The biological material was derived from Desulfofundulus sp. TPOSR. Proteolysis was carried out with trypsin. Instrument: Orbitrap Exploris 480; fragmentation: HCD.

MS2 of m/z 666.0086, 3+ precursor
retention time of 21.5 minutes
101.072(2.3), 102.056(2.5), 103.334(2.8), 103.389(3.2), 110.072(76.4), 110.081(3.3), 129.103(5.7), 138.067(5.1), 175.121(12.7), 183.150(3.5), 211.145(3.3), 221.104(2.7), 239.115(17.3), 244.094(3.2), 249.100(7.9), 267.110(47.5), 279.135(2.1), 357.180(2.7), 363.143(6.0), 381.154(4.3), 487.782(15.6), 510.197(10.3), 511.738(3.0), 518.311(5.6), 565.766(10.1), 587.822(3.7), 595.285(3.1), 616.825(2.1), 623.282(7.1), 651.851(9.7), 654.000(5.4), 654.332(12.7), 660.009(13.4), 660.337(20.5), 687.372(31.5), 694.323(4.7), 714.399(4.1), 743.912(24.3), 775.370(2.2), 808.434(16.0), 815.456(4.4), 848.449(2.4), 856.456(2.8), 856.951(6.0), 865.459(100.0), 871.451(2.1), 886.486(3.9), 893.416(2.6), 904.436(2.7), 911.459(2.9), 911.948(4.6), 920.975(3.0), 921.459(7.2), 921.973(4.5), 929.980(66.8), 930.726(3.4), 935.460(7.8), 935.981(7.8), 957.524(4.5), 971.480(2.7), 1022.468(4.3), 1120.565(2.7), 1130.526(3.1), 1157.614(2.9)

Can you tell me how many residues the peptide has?
Its length is 18 residues.

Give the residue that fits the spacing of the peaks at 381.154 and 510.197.
Delta = 129.043; match: glutamate (E) (residue mass 129.043).

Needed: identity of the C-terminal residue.
Arginine, i.e. R.

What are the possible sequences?
* HENEIAQAEAATGRPFVR: 0.99

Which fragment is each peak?
101.072 Q immonium | 102.056 E immonium | 110.072 H immonium | 175.121 y1 | 239.115 a2 | 244.094 int EN | 249.100 b2-H2O | 267.110 b2 | 357.180 int NEI | 363.143 b3-H2O | 381.154 b3 | 487.782 y9(2+) | 510.197 b4 | 511.738 b9(2+) | 518.311 y4 | 587.822 y11(2+) | 595.285 a5 | 623.282 b5 | 651.851 y12(2+) | 660.009 precursor-H2O(3+) | 660.337 precursor-NH3(3+) | 687.372 y13(2+) | 694.323 b6 | 714.399 y6-NH3 | 743.912 y14(2+) | 808.434 y15(2+) | 815.456 y7-NH3 | 856.456 y16-H2O(2+) | 856.951 y16-NH3(2+) | 865.459 y16(2+) | 886.486 y8-NH3 | 893.416 b8 | 911.459 b17(2+) | 920.975 y17-H2O(2+) | 921.459 y17-NH3(2+) | 929.980 y17(2+) | 957.524 y9-NH3 | 1022.468 b9 | 1157.614 y11-NH3

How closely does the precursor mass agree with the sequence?
Against the calculated m/z of 666.0047, the error is +5.9 ppm.